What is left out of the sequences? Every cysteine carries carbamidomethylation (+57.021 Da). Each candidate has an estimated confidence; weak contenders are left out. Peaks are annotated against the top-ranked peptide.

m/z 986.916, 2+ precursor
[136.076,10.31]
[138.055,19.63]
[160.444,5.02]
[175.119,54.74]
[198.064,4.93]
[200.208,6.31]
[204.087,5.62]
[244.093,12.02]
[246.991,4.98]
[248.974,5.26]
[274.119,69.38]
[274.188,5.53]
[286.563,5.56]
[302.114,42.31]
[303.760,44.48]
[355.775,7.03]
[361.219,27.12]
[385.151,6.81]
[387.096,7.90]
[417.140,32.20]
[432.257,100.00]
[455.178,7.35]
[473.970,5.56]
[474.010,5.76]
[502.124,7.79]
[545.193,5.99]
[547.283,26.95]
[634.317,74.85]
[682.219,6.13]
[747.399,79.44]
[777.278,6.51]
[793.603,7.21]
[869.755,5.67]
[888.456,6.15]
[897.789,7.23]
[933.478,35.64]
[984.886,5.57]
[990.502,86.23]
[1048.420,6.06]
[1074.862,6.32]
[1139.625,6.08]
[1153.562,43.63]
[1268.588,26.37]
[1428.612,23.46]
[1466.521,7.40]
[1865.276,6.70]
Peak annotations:
- y1+ +R, 175.12
- y2+ +V, 274.19
- y3+ +S, 361.22
- y4+ +A, 432.26
- y5+ +D, 547.28
- y6+ +S, 634.32
- y7+ +L, 747.40
- y8+ +W, 933.48
- y9+ +G, 990.50
- y10+ +Y, 1153.56
- y11+ +D, 1268.59
- y12+ +C, 1428.61
- b3+ +N(-17.03)GF, 302.11
- b4+ +D, 417.14
- b5+ +Q, 545.19
- a3+, 274.12
- int. DQ, 244.09
- imm. Y, 136.08
Potential peptides:
1. N(-17.03)GFDQCDYGWLSDASVR - medium, 70%

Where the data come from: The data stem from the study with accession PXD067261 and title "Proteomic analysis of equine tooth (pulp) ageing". The sample was taken from Equus caballus. The sample: material: dental pulp of cheek tooth; extract: guanidine hydrochloride extract. The digestion used trypsin. Run on Q Exactive HF.